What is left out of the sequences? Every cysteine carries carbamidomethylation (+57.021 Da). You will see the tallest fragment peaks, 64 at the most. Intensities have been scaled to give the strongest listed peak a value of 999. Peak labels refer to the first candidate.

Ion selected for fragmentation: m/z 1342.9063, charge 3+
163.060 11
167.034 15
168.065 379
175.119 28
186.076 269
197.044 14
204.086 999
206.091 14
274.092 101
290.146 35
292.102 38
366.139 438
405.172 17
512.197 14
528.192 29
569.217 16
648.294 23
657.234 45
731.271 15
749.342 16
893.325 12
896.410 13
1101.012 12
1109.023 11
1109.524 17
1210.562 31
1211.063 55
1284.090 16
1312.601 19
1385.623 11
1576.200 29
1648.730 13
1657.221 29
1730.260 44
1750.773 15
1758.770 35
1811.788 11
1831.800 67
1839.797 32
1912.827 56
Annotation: 175.12 y1, 290.15 y2, 405.17 y3, 648.29 y6, 749.34 y7, 896.41 y8, 168.07 ox HexNAc-2H2O, 186.08 ox HexNAc-H2O, 204.09 ox HexNAc, 366.14 ox HexHexNAc, 512.20 ox HexHexNAcFuc, 528.19 ox Hex2HexNAc, 1109.02 Y0^2, 1210.56 Y1^2, 1109.52 Y0^2+i, 1211.06 Y1^2+i
Suggested sequence: SLGSGGSVSQLFSNFTGSVDDR carrying about 1810 Da of N-glycan of unsettled composition (prob. 90%)
Observed mass: 4025.697 Da

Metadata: For digestion, trypsin was used. Precursors were fragmented using HCD.